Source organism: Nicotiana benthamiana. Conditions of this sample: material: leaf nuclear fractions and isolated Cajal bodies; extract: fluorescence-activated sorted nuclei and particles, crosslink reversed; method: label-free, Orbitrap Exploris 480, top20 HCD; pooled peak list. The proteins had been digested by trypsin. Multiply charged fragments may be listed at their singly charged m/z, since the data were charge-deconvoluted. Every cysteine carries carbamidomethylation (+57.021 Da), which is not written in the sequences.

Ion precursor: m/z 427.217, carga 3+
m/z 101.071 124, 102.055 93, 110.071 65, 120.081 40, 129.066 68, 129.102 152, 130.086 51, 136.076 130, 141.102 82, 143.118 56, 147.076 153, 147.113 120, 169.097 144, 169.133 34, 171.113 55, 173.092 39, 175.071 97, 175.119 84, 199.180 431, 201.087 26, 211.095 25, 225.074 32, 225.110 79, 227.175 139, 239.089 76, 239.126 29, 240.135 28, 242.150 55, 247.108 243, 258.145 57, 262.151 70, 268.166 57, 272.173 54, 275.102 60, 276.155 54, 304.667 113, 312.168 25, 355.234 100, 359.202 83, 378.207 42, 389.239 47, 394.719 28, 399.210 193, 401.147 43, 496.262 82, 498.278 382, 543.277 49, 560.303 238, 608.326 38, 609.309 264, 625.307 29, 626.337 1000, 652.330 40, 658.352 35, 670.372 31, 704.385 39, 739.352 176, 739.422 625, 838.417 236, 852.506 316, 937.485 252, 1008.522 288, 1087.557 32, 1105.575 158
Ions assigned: 102.06 is immonium E, 110.07 is immonium H, 147.08 is a2, 175.07 is b2, 175.12 is y1, 268.17 is int(PAV), 272.17 is y2, 359.20 is y3, 496.26 is y4, 625.31 is y5, 739.35 is y6, 838.42 is y7, 937.49 is y8, 1008.52 is y9, 1087.56 is y10-H2O, 1105.58 is y10
Assignment: SSPAVVNEHSPR [0.99]
Theoretical neutral mass: 1278.6317 Da; Matched intensity: 24%; Bond coverage: 10 of 11; Observed mass: 1278.629 Da; Stretches of unproven order: none